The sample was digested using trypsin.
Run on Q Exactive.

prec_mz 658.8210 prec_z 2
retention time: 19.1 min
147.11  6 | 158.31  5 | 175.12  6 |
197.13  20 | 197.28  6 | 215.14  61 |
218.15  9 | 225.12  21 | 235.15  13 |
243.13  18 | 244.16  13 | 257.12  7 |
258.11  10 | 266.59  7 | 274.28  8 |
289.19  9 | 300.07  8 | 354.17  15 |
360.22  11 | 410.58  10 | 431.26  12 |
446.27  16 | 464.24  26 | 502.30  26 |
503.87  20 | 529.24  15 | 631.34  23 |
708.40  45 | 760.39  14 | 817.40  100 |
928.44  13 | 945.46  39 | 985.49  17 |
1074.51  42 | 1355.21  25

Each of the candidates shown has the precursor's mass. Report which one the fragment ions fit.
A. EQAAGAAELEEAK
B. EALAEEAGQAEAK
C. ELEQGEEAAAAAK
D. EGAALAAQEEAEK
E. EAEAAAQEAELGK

Answer: C

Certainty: confident, 99%
Ion assignments: 147.11 is y1, 215.14 is a2, 218.15 is y2, 225.12 is b2-H2O, 243.13 is b2, 289.19 is y3, 354.17 is b3-H2O, 360.22 is y4, 431.26 is y5, 464.24 is y10-H2O^2+, 502.30 is y6, 529.24 is y11-NH3^2+, 631.34 is y7, 760.39 is y8, 817.40 is y9, 928.44 is y10-NH3, 945.46 is y10, 1074.51 is y11